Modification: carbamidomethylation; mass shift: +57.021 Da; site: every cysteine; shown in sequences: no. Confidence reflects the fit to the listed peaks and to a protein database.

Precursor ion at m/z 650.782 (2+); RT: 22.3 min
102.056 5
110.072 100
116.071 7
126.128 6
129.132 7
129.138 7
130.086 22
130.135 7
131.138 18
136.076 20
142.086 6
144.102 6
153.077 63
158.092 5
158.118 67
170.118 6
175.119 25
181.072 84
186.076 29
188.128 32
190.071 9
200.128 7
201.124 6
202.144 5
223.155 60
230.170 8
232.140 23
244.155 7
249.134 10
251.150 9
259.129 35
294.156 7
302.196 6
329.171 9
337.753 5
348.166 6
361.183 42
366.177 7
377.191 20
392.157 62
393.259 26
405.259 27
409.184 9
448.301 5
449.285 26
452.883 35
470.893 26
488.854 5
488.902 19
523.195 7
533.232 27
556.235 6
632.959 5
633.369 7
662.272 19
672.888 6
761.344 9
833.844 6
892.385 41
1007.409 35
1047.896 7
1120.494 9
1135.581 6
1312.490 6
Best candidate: [+43.0058]-HIDMVEGDEGR, probability 99%
Elemental formula: C51H81N17O21S; Calculated monoisotopic mass: 1299.5514 Da; Bonds covered: 9 of 10; From protein: Hexokinase-2 (HK2, P52789); Protein positions: 244-254; Stretches of unproven order: G7-D8
Peak identities: 102.056 -> imm. E; 110.072 -> imm. H; 153.077 -> a1; 158.092 -> y1-NH3; 175.119 -> y1; 181.072 -> b1; 232.140 -> y2; 294.156 -> b2; 361.183 -> y3; 409.184 -> b3; 533.232 -> y5; 662.272 -> y6; 761.344 -> y7; 892.385 -> y8; 1007.409 -> y9; 1120.494 -> y10

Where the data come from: In terms of species, the sample is from Homo sapiens. Enzyme used for proteolysis: trypsin. The fragmentation method was HCD.